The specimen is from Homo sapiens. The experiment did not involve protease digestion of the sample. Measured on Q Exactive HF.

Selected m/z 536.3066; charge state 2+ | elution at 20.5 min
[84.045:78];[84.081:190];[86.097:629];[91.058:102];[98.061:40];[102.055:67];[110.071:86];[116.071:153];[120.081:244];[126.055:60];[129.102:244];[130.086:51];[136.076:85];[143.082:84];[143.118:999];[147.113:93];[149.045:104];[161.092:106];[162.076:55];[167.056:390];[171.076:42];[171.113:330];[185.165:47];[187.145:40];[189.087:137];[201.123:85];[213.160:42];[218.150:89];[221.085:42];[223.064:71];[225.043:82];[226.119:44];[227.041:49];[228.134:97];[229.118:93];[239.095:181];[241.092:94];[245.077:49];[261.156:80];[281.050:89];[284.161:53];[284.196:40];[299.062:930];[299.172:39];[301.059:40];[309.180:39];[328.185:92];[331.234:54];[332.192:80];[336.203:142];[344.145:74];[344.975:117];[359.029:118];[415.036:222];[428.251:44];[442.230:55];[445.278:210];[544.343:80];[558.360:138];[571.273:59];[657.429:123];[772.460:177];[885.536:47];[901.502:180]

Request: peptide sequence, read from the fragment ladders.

With a charge of 2+, the precursor at m/z 536.3066 amounts to 1070.599 Da as a neutral molecule.

y ladder, read from the C-terminal end, beginning with water plus a proton (19.018):
y1 147.113: +128.095 = K
y2 218.150: +71.037 = A
y3 331.234: +113.084 = L/I
y4 445.278: +114.044 = N
y5 558.360: +113.082 = L/I
y6 657.429: +99.069 = V
y7 772.460: +115.031 = D
y8 901.502: +129.042 = E
Delta mass, final y ion to intact peptide (MH+): 170.10 = a gap that may be A + V, or G + L/I (this step gives no order)

Combined: {170.10}EDVLNLAK. These steps give only the mass of each gap. Read L as L or I.

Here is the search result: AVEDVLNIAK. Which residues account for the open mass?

170.10: AV, 170.106 by calculation
Its calculated mass is 1070.597 Da, and the precursor gives 1070.599.

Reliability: secure
Ions assigned:
84.045: E-H2O immonium
84.081: K-NH3 immonium
86.097: L/I immonium
102.055: E immonium
129.102: y(1)-H2O
130.086: y(1)-NH3
143.118: a(2)
147.113: y(1)
171.113: b(2)
201.123: y(2)-NH3
218.150: y(2)
299.172: internal NIA
328.185: internal DVL
331.234: y(3)
344.145: internal VED
428.251: y(4)-NH3
442.230: internal DVLN
445.278: y(4)
558.360: y(5)
657.429: y(6)
772.460: y(7)
901.502: y(8)